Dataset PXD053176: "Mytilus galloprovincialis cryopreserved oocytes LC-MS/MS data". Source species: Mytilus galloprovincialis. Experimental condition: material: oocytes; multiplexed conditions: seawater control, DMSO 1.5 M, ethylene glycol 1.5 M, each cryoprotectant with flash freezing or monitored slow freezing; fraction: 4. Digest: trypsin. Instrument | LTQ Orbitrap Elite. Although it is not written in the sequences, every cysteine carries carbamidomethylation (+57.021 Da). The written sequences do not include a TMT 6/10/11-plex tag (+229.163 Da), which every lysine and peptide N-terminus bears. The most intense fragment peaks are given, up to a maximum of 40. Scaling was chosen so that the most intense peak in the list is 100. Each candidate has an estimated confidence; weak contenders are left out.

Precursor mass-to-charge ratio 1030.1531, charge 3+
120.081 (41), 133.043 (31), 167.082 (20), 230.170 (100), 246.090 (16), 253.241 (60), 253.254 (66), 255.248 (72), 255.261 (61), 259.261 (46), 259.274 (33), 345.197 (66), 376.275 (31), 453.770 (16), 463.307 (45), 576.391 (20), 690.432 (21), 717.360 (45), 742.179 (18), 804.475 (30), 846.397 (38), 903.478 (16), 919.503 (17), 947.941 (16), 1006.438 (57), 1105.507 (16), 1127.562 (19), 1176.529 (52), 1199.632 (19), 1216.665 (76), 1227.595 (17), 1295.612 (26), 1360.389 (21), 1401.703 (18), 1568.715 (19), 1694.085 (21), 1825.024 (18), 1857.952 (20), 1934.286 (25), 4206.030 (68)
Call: N[+0.9840]GISDECLGFCSGNMPSLDNNLSK (confidence 98%)
Modified residues: deamidation on N1
Formula: C122[13C]8H208N32[15N]2O46S3
Calculated mass: 3087.4353 Da
Precursor error: +0.7 ppm
Matched intensity: 51%
Bond coverage: 12 of 23
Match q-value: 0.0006
Protein match: Uncharacterized protein (MGAL_10B022346, A0A8B6ETT5)
Protein positions: 411-434
Taxon: Mytilus galloprovincialis
Order not fixed by the main ion series: G2-D5, L8-G9, F10-M15, P16-L18
Annotation: 120.08 = imm(F); 133.04 = imm(C(cam)); 230.17 = tag ion; 246.09 = internal NM; 345.20 = b1; 376.28 = y1; 463.31 = y2; 576.39 = y3; 690.43 = y4; 717.36 = b5; 804.48 = y5; 846.40 = b6; 919.50 = y6; 947.94 = y15-H2O(2+); 1006.44 = b7; 1176.53 = b9; 1199.63 = y9-NH3; 1216.67 = y9